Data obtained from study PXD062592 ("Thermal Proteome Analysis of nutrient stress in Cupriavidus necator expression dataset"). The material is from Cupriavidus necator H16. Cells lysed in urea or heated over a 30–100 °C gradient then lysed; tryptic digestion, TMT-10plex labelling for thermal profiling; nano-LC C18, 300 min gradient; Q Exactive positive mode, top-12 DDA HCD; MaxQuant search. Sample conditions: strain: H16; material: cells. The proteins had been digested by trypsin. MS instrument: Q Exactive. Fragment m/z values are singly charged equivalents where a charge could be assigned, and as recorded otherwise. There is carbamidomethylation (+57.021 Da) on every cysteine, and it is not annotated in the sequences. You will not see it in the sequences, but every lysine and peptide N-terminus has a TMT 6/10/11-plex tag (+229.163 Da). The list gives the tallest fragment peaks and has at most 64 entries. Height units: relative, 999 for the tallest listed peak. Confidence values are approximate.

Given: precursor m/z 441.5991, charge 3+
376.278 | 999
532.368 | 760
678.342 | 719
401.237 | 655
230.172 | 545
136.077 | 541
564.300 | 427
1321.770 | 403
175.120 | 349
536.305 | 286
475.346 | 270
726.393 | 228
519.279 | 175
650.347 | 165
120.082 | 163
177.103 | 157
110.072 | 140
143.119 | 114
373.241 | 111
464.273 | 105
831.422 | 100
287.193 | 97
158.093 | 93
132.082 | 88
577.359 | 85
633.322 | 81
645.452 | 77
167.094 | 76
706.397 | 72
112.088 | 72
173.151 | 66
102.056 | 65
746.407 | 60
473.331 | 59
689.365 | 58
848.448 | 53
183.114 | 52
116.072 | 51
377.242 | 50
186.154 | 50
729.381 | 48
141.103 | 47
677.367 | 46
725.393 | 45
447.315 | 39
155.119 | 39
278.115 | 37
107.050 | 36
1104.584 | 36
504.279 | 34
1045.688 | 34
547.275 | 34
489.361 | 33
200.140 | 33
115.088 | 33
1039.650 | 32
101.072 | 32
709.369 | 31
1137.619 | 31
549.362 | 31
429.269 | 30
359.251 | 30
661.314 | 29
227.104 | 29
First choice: GNYNIGVK, firm, 99%
PTMs: only the fixed ones | Molecular formula: C54[13C]8H101N13[15N]2O16 | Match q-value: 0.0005 | Organism: Cupriavidus necator | Measured neutral mass: 1321.775 Da | Order not fixed by the main ion series: none
Peak assignments: 376.28 [y1] | 532.37 [y3] | 678.34 [b4] | 401.24 [b2] | 230.17 [cleaved tag] | 136.08 [immonium Y] | 564.30 [b3] | 536.31 [a3] | 475.35 [y2] | 650.35 [a4] | 373.24 [a2] | 831.42 [b6-NH3] | 287.19 [b1] | 645.45 [y4] | 848.45 [b6] | 278.12 [internal-NY] | 547.28 [b3-NH3] | 359.25 [y1-NH3] | 661.31 [b4-NH3]